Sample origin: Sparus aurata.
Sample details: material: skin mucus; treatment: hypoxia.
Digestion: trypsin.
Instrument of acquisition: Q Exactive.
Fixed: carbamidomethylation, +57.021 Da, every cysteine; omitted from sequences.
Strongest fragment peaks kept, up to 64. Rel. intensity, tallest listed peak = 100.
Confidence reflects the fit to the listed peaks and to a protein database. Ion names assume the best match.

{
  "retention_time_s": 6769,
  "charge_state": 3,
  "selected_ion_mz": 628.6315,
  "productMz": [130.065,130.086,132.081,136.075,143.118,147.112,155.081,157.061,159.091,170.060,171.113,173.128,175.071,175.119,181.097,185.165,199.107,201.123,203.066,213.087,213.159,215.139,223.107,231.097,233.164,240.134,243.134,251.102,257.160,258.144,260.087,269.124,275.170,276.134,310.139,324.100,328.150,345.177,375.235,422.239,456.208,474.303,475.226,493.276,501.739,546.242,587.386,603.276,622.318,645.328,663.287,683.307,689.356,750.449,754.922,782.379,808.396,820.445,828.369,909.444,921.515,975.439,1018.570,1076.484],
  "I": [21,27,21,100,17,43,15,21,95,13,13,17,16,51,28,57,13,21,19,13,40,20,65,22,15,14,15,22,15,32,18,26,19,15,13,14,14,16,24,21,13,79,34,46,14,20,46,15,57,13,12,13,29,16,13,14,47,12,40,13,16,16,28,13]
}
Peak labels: 159.091: Imm-W, 622.318: y5, 808.396: y6, 493.276: y4, 147.112: y1, 828.369: b8, 258.144: y2-NH3, 130.086: y1-NH3, 422.239: y3, 203.066: b2, 275.170: y2, 260.087: b3, 175.071: a2, 975.439: b9, 257.160: y2-H2O, 909.444: y7, 1076.484: b10, 683.307: y11-H2O++, 456.208: internal-KPDD
Candidate: SDGIKPDDFTWEAFQK
Estimated probability: 99%
Molecular formula: C86H122N20O28; Bond coverage: 10 of 15; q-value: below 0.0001; From protein: 1-phosphatidylinositol 4,5-bisphosphate phosphodiesterase (PLCB3, A0A671Z1H4); Order not fixed by the main ion series: S1-D2, I4-D8
Looks chimeric with: VIYCPTEPGNYIVSIR, 3+, precursor 627.66. Ions: 175.119: y1, 213.159: b2, 375.235: y3, 474.303: y4, 587.386: y5, 750.449: y6, 921.515: y8, 1018.570: y9